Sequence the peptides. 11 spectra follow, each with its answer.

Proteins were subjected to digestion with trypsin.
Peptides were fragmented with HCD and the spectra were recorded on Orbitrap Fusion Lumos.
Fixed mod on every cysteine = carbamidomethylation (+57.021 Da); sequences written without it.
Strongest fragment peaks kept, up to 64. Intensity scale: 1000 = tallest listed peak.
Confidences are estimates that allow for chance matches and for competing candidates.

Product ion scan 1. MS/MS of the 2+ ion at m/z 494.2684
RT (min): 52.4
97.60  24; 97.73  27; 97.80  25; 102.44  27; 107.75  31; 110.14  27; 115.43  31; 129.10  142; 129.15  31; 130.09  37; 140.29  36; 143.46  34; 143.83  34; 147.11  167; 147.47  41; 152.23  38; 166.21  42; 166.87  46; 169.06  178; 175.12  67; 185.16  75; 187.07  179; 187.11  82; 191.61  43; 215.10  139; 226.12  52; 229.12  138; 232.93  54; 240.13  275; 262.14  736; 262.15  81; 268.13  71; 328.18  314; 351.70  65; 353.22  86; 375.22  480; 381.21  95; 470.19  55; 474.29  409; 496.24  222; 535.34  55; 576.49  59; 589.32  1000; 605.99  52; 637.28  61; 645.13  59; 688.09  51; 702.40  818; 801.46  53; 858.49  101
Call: EGVLDVIDK
Match probability: 99%
Could also be: none
Formula: C43H74N10O16 | Precursor error: -6.3 ppm | Explained intensity: 77% | Residues whose order the peaks leave open: none
Peak identities: [(589.32, "y5"), (702.40, "y6"), (262.14, "y2"), (375.22, "y3"), (474.29, "y4"), (328.18, "int(VLD)"), (496.24, "b5-H2O"), (187.07, "b2"), (169.06, "b2-H2O"), (147.11, "y1"), (129.10, "y1-H2O"), (215.10, "int(DV)"), (229.12, "int(LD)"), (858.49, "y8"), (381.21, "b4-H2O"), (187.11, "int(DV-CO)"), (268.13, "b3-H2O"), (351.70, "y6++"), (801.46, "y7"), (130.09, "y1-NH3")]

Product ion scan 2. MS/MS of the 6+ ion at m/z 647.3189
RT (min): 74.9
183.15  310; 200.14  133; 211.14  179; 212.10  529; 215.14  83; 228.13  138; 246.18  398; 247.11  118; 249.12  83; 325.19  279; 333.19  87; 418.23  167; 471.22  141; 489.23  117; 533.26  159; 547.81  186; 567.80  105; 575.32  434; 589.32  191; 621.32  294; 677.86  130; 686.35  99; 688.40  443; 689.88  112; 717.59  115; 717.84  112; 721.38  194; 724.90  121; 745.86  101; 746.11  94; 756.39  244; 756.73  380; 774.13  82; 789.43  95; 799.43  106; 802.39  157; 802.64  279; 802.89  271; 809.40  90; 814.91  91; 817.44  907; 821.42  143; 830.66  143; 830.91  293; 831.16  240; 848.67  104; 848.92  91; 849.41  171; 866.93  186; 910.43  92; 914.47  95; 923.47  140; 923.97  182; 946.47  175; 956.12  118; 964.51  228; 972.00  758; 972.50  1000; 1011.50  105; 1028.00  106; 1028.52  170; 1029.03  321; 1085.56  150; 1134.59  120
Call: [Gln->pyro-Glu]-QYITALNIIHYMHDKYSYEASLM[Oxidation]ALHDRDVIR
Match probability: 90%
Could also be: none
Formula: C174H264N46O51S2 | Precursor error: -5.7 ppm | Explained intensity: 17% | Residues whose order the peaks leave open: Q1-T4, A5-I9, Y11-K15, S17-Y18, E19-A20, A24-R32
Peak identities: [(621.32, "y10++"), (756.39, "y6-NH3"), (721.38, "y12++"), (589.32, "y10-CH4SO++"), (547.81, "y9++"), (946.47, "y16++"), (821.42, "y14++"), (471.22, "b4-H2O"), (677.86, "y11++"), (956.12, "y23+++"), (247.11, "a2"), (489.23, "b4"), (1028.00, "y17++"), (914.47, "y16-CH4SO++"), (910.43, "y22+++")]

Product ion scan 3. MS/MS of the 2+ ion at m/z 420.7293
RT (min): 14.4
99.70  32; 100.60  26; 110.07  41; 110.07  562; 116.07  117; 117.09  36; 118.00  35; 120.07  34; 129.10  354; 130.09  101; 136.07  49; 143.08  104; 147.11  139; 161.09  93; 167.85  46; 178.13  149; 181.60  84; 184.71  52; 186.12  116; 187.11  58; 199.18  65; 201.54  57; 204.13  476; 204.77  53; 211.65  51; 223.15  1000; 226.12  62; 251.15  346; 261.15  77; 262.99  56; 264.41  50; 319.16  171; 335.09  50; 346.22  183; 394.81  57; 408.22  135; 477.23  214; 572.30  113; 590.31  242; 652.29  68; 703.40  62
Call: HILGTDGK
Match probability: 99%
Could also be: none
Formula: C36H61N11O12 | Precursor error: -7.2 ppm | Explained intensity: 71% | Residues whose order the peaks leave open: G4-T5
Peak identities: [(223.15, "a2"), (110.07, "imm H"), (204.13, "y2"), (129.10, "y1-H2O"), (251.15, "b2"), (590.31, "y6"), (477.23, "y5"), (346.22, "b3-H2O"), (319.16, "y3"), (147.11, "y1"), (186.12, "y2-H2O"), (572.30, "y6-H2O"), (130.09, "y1-NH3"), (703.40, "y7"), (187.11, "y2-NH3")]

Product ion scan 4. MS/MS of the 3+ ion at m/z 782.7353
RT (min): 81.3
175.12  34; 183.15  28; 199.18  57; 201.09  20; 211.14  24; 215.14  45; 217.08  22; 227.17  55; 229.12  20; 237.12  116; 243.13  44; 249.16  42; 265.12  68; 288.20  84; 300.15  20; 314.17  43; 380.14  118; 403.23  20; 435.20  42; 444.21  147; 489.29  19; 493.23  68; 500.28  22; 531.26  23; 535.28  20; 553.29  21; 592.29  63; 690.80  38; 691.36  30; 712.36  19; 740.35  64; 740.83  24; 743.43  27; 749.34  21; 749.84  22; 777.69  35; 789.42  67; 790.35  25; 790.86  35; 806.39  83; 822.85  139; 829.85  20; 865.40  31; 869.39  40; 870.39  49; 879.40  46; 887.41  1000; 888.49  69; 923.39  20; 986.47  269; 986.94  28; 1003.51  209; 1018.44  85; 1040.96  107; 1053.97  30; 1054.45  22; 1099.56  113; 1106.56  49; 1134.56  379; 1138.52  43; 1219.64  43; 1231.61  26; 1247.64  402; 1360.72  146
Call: [Gln->pyro-Glu]-QLINTVHVDMLIVPLRDEEE
Match probability: 90%
Could also be: none
Formula: C103H168N26O34S | Precursor error: -4.1 ppm | Explained intensity: 65% | Residues whose order the peaks leave open: Q1-T5, V6-H7, L15-E20
Peak identities: [(887.41, "y7"), (1247.64, "b11"), (1134.56, "b10"), (986.47, "y8"), (1003.51, "b9"), (444.21, "y7++"), (1360.72, "b12"), (1099.56, "y9"), (888.49, "b8"), (789.42, "b7"), (740.35, "int(PLRDEE)"), (199.18, "int(LI-CO)"), (227.17, "int(LI)"), (1106.56, "a10"), (870.39, "y7-NH3"), (1219.64, "a11"), (435.20, "y7-H2O++"), (869.39, "y7-H2O"), (183.15, "int(PL-CO)"), (790.35, "y6"), (211.14, "int(PL)"), (553.29, "b5"), (535.28, "b5-H2O")]

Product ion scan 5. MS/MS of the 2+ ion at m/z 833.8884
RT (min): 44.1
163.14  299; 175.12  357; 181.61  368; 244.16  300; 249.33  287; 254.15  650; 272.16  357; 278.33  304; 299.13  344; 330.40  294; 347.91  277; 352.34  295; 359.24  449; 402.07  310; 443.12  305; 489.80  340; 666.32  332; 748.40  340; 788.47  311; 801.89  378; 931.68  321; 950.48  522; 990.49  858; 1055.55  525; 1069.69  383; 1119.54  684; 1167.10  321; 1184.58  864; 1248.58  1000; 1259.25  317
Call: ASLM[Oxidation]EENQM[Oxidation]ELALR
Match probability: 99%
Could also be: none
Formula: C67H115N19O26S2 | Precursor error: -4.8 ppm | Explained intensity: 53% | Residues whose order the peaks leave open: A1-L3, N7-Q8, M9-L11, A12-L13
Peak identities: [(1248.58, "y10"), (1184.58, "y10-CH4SO"), (990.49, "y8"), (1119.54, "y9"), (254.15, "b3-H2O"), (1055.55, "y9-CH4SO"), (359.24, "y3"), (801.89, "precursor-CH4SO++"), (272.16, "b3"), (175.12, "y1"), (748.40, "y6"), (244.16, "a3")]

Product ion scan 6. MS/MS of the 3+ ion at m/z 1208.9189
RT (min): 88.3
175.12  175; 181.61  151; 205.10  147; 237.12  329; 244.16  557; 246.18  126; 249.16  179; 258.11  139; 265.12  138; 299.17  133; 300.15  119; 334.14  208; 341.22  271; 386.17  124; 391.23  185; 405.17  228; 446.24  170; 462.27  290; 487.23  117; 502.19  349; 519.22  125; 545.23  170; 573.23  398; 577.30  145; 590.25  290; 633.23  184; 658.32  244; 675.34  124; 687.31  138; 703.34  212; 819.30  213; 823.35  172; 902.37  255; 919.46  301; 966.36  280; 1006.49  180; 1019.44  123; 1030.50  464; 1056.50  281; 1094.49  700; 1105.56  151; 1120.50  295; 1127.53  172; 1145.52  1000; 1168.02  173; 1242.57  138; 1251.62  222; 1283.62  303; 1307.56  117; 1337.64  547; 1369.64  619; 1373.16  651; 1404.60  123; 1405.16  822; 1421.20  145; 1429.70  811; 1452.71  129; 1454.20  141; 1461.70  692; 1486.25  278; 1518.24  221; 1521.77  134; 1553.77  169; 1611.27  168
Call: FGEANAILAGDALQTLAFSILSDADM[Oxidation]PEVSDRDR
Match probability: 90%
Could also be: none
Formula: C155H246N42O56S | Precursor error: -1.8 ppm | Explained intensity: 53% | Residues whose order the peaks leave open: F1-G2, G10-D11, A12-Q14, T15-D25, P27-D31, R32-D33
Peak identities: [(1405.16, "y26++"), (1429.70, "y27-CH4SO++"), (1461.70, "y27++"), (1373.16, "y26-CH4SO++"), (1369.64, "y25++"), (1337.64, "y25-CH4SO++"), (573.23, "b6-NH3"), (502.19, "b5-NH3"), (1283.62, "y23++"), (1120.50, "y9"), (590.25, "b6"), (1056.50, "y9-CH4SO"), (405.17, "b4"), (1251.62, "y23-CH4SO++"), (1518.24, "y28++"), (703.34, "b7"), (334.14, "b3"), (175.12, "y1"), (1127.53, "y20++"), (446.24, "y3"), (1553.77, "y29++"), (205.10, "b2"), (258.11, "int(GEA)"), (1242.57, "y11-CH4SO"), (1521.77, "y29-CH4SO++"), (299.17, "int(NAI)"), (1452.71, "y27-H2O++"), (519.22, "b5"), (675.34, "a7"), (386.17, "int(EANA)"), (300.15, "int(DAL)"), (487.23, "y8++")]

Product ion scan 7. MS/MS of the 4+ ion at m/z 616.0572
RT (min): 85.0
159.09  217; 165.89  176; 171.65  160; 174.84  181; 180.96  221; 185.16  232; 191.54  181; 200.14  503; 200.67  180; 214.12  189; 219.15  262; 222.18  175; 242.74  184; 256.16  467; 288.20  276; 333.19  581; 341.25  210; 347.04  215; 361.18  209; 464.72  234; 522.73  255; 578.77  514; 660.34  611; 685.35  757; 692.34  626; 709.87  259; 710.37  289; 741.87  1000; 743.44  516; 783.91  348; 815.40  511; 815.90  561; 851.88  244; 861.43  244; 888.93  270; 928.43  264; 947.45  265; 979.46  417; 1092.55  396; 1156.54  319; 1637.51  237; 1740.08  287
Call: VGVLSNDFFVNLLDM[Oxidation]RYEWK
Match probability: 90%
Could also be: none
Formula: C114H169N27O32S | Precursor error: -6.1 ppm | Explained intensity: 58% | Residues whose order the peaks leave open: V1-V3, L4-D7, N11-L12, L13-D14, M15-E18, W19-K20
Peak identities: [(741.87, "y11++"), (685.35, "b7"), (692.34, "y10++"), (660.34, "y10-CH4SO++"), (333.19, "y2"), (815.90, "y12++ iso1"), (578.77, "y8++"), (815.40, "y12++"), (256.16, "b3"), (979.46, "y7-CH4SO"), (1156.54, "y8"), (710.37, "y11-CH4SO++ iso1"), (888.93, "y13++"), (928.43, "y6"), (709.87, "y11-CH4SO++"), (464.72, "y6++"), (159.09, "imm W"), (361.18, "int(FVN)"), (214.12, "int(VN)")]

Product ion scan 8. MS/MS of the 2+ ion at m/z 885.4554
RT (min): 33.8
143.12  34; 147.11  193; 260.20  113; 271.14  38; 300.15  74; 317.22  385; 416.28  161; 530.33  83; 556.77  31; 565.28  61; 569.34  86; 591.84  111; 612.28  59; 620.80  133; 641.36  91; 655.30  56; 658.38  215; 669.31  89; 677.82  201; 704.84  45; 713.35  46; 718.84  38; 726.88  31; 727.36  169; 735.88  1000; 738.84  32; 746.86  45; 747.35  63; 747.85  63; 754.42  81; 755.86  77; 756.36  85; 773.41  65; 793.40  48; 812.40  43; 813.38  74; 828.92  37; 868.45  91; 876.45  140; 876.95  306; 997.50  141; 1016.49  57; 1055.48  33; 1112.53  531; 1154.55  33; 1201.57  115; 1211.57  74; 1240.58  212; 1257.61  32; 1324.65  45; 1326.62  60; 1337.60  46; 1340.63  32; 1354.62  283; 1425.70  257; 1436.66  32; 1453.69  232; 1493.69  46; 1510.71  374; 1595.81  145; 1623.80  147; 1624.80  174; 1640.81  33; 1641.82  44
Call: LADLRGQNEDQNVGIK
Match probability: 99%
Could also be: none
Formula: C73H124N24O27 | Precursor error: -5.9 ppm | Explained intensity: 89% | Residues whose order the peaks leave open: L4-R5, G6-Q7, N8-E9
Peak identities: [(735.88, "y13++"), (1112.53, "b10"), (317.22, "y3"), (1510.71, "b14"), (876.95, "precursor-NH3++"), (1354.62, "b12"), (1425.70, "a13"), (1453.69, "b13"), (658.38, "y6"), (1240.58, "b11"), (677.82, "b12++"), (147.11, "y1"), (1624.80, "b15 iso1"), (727.36, "b13++"), (416.28, "y4"), (1623.80, "b15"), (1595.81, "a15"), (997.50, "b9"), (876.45, "precursor-H2O++"), (620.80, "b11++"), (1201.57, "y11"), (260.20, "y2"), (641.36, "y6-NH3"), (669.31, "b12-NH3++"), (569.34, "b5"), (756.36, "b14++ iso1"), (530.33, "y5"), (754.42, "b7"), (755.86, "b14++"), (300.15, "b3"), (773.41, "y7"), (747.85, "b14-NH3++ iso1"), (747.35, "b14-NH3++"), (1326.62, "a12"), (612.28, "b11-NH3++"), (1016.49, "y9"), (793.40, "y14++"), (1493.69, "b14-NH3"), (1337.60, "b12-NH3"), (746.86, "b14-H2O++"), (812.40, "b15++"), (718.84, "b13-NH3++"), (271.14, "int(NVG)"), (828.92, "y15++"), (1436.66, "b13-NH3"), (726.88, "y13-H2O++")]

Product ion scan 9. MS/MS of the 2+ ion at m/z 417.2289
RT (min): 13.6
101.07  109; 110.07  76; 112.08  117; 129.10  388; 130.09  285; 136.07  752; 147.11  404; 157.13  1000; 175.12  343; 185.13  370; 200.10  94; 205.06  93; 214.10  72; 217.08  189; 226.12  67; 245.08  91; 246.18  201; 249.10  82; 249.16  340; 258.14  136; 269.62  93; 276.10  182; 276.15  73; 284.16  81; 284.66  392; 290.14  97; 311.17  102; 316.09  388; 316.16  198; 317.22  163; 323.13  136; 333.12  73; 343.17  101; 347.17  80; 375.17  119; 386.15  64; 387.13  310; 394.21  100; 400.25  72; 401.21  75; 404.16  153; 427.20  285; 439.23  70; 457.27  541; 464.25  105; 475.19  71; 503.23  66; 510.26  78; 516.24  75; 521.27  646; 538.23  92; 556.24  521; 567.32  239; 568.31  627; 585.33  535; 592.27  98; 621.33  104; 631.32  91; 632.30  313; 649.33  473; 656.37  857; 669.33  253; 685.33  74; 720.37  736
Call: LAQGM[Oxidation]AVK
Match probability: 99%
Could also be: none
Formula: C35H64N10O11S | Precursor error: -5.3 ppm | Explained intensity: 51% | Residues whose order the peaks leave open: none
Peak identities: [(157.13, "a2"), (656.37, "y7-CH4SO"), (720.37, "y7"), (521.27, "y5"), (457.27, "y5-CH4SO"), (585.33, "y6-CH4SO"), (649.33, "y6"), (147.11, "y1"), (129.10, "y1-H2O"), (185.13, "b2"), (632.30, "y6-NH3"), (130.09, "y1-NH3"), (246.18, "y2"), (276.10, "int(GM[Oxidation]A)"), (317.22, "y3"), (404.16, "int(AQGM[Oxidation])"), (375.17, "int(GM[Oxidation]AV)"), (101.07, "imm Q"), (464.25, "y4"), (333.12, "int(QGM[Oxidation])"), (400.25, "y4-CH4SO")]

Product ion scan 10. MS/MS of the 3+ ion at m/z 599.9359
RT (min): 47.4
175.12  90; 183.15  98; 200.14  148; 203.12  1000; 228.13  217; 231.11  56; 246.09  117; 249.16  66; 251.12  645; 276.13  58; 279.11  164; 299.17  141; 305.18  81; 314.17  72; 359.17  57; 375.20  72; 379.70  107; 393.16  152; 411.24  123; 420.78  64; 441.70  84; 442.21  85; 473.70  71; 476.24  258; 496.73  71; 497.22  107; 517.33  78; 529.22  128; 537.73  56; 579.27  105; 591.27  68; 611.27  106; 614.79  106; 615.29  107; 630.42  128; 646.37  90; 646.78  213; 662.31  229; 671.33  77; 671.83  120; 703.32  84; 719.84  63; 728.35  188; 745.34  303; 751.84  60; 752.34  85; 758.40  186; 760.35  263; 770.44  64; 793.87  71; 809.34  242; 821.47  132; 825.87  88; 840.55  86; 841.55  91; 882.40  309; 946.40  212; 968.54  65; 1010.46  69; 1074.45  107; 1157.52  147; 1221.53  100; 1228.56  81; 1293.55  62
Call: FMNLAFQHM[Oxidation]ADTAER
Match probability: 99%
Could also be: none
Formula: C77H116N22O24S2 | Precursor error: -6.4 ppm | Explained intensity: 61% | Residues whose order the peaks leave open: A13-E14
Peak identities: [(251.12, "a2"), (882.40, "y8-CH4SO"), (745.34, "y7-CH4SO"), (760.35, "y13++"), (476.24, "y4"), (809.34, "y7"), (662.31, "y6"), (646.78, "y11++"), (946.40, "y8"), (728.35, "y13-CH4SO++"), (279.11, "b2"), (393.16, "b3"), (1157.52, "y10-CH4SO"), (299.17, "int(NLA)"), (529.22, "y9-NH3++"), (671.83, "y12-CH4SO++ iso1"), (1074.45, "y9"), (615.29, "y11-CH4SO++ iso1"), (611.27, "y10++"), (614.79, "y11-CH4SO++"), (579.27, "y10-CH4SO++"), (1221.53, "y10"), (175.12, "y1"), (825.87, "y14++"), (442.21, "y8-CH4SO++ iso1"), (441.70, "y8-CH4SO++"), (703.32, "y12++"), (1228.56, "y11-CH4SO"), (671.33, "y12-CH4SO++"), (375.20, "y3"), (793.87, "y14-CH4SO++"), (473.70, "y8++"), (1010.46, "y9-CH4SO"), (591.27, "y5"), (751.84, "y13-NH3++"), (359.17, "int(MNL)"), (537.73, "y9++")]

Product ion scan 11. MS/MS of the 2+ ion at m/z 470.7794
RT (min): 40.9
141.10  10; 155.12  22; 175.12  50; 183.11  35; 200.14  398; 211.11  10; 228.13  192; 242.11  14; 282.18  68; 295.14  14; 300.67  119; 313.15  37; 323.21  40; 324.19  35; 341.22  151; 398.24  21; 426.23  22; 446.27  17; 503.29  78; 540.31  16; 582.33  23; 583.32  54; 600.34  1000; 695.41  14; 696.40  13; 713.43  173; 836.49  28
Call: NLLPGSALR
Match probability: 99%
Could also be: none
Formula: C41H73N13O12 | Precursor error: -6.3 ppm | Explained intensity: 91% | Residues whose order the peaks leave open: N1-L2, S6-L8
Peak identities: [(600.34, "y6"), (200.14, "a2"), (228.13, "b2"), (713.43, "y7"), (341.22, "b3"), (300.67, "y6++"), (503.29, "y5"), (583.32, "y6-NH3"), (175.12, "y1"), (323.21, "b3-H2O"), (313.15, "int(PGSA)"), (324.19, "b3-NH3"), (426.23, "int(PGSAL)"), (446.27, "y4"), (242.11, "int(PGS)"), (695.41, "y7-H2O"), (696.40, "y7-NH3"), (211.11, "b2-NH3")]